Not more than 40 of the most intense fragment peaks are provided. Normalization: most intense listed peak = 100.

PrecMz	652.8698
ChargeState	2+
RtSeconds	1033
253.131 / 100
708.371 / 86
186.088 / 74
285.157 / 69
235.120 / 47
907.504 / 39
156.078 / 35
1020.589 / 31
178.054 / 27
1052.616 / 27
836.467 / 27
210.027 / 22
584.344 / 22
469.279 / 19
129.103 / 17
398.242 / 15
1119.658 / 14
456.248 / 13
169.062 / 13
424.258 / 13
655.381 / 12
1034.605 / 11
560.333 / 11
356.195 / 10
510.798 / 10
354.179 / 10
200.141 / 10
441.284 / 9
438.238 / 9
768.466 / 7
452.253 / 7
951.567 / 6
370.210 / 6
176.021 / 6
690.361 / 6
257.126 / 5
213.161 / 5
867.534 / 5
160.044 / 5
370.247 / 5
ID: GQVLAKPGSITPH (confidence 99%)
Elemental formula: C58H97N17O17
Error: +0.2 ppm
Share of listed intensity explained: 81%
Bond coverage: 8 of 12
Observed mass: 1303.725 Da
Stretches of unproven order: G1-Q2, P7-I10
Ions assigned:
156.08 y1
169.06 b2-NH3
186.09 b2
200.14 int. AK
213.16 int. VL
235.12 y2-H2O
253.13 y2
285.16 b3
354.18 y3
370.21 int. KPGS
370.25 a4
398.24 b4
441.28 a5
452.25 b5-NH3
456.25 int. PGSIT
469.28 b5
510.80 y10^2+
560.33 y11^2+
690.36 y7-H2O
708.37 y7
836.47 y8
907.50 y9
951.57 b10
1020.59 y10
1034.61 b11-H2O
1052.62 b11
1119.66 y11

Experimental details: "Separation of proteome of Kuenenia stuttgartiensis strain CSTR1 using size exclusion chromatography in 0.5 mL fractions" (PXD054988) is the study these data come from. The sample derives from Candidatus Kuenenia stuttgartensis. Conditions of this sample: run type: fraction series; strain: CSTR1; material: cell extract; extract: size exclusion fraction F17 (0.5 mL); fraction: F17. Proteins were digested with trypsin. Acquisition: HCD on Orbitrap Fusion.